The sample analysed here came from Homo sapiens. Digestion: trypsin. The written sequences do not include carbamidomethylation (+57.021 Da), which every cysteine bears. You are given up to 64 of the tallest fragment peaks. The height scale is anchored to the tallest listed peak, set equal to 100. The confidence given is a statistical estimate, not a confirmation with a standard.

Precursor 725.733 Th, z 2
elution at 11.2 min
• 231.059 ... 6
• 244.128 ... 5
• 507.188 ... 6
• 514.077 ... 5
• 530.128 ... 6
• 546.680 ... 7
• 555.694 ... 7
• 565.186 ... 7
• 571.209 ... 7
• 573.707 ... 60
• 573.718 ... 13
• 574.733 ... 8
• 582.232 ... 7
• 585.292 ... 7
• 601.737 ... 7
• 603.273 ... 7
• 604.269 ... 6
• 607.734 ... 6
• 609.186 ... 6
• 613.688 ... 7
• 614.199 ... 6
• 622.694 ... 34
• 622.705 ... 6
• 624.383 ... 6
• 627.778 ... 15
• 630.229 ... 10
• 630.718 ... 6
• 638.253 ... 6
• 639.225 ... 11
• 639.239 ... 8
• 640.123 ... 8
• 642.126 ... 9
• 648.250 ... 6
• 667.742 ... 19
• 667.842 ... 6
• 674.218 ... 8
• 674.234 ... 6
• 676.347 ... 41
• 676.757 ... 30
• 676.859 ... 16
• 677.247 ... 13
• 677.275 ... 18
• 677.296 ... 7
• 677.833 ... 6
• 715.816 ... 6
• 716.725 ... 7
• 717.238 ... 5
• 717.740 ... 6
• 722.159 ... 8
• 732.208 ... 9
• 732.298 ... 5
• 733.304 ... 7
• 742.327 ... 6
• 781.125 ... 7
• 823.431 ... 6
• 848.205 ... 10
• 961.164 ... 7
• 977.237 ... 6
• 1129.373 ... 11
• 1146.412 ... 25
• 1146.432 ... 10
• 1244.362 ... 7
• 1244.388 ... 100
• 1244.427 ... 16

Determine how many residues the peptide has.
Peptide length = 12 residues.

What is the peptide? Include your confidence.
KEESEES(+79.97)DDDMG
Certainty: 0.95

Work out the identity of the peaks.
1244.388	b10
573.707	b10-H3PO4^2
622.694	b10^2
1146.412	b10-H3PO4
1129.373	b9
639.225	b11-H3PO4^2
848.205	y7
603.273	b5
716.725	prec-H2O^2
565.186	b9^2
613.688	b10-H2O^2
977.237	y8
732.298	b6